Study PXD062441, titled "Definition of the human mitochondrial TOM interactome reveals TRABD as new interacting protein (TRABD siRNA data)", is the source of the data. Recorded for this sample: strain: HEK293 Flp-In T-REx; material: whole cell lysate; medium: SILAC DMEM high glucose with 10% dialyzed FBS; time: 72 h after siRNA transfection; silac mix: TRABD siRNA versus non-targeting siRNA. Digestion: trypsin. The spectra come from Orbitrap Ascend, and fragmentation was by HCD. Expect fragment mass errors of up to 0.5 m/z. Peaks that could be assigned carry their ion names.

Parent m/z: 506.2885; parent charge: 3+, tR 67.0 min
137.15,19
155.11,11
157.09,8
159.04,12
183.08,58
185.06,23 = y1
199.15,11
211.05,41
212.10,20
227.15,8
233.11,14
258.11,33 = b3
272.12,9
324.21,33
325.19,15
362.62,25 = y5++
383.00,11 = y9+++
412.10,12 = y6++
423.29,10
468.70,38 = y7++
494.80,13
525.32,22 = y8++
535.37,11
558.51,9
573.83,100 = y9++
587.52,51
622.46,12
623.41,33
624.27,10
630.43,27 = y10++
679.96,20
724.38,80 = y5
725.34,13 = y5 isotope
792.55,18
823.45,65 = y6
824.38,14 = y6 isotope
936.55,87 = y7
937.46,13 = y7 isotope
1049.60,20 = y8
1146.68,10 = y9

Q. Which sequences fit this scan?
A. SGILPILVHC[+57.0215]LER[+10.0083] (prob. 99%)

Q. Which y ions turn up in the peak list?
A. y1, y5, y6, y7, y8, y9 and y10.

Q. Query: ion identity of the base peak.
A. m/z 573.83 corresponds to y9++, i.e. the last 9 residues (PILVHCLER), charge 2+.